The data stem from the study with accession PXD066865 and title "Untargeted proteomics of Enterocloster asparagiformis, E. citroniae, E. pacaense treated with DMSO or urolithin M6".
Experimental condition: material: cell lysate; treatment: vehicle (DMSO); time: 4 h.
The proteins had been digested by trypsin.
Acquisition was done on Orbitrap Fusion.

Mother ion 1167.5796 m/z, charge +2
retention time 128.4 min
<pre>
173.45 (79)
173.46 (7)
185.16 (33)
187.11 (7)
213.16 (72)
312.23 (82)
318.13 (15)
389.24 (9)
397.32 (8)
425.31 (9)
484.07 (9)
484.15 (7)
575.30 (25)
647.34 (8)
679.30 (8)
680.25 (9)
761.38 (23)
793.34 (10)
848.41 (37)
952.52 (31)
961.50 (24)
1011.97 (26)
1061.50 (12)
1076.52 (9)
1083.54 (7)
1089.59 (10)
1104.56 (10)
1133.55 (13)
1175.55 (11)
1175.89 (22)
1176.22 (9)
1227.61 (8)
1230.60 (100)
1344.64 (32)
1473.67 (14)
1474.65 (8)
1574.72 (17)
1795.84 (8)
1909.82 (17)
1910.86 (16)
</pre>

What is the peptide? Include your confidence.
#1 IVVLDGYTENPGDLSWGELEK: almost certain, 99%

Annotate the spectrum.
389.24 = y3 | 575.30 = y5 | 761.38 = y6 | 848.41 = y7 | 961.50 = y8 | 1076.52 = y9 | 1133.55 = y10 | 1230.60 = y11 | 1344.64 = y12 | 1473.67 = y13 | 1574.72 = y14 | 1909.82 = y17 | 1011.97 = y18++ | 1061.50 = y19++ | 213.16 = b2 | 312.23 = b3 | 425.31 = b4 | 1104.56 = b10 | 185.16 = a2 | 397.32 = a4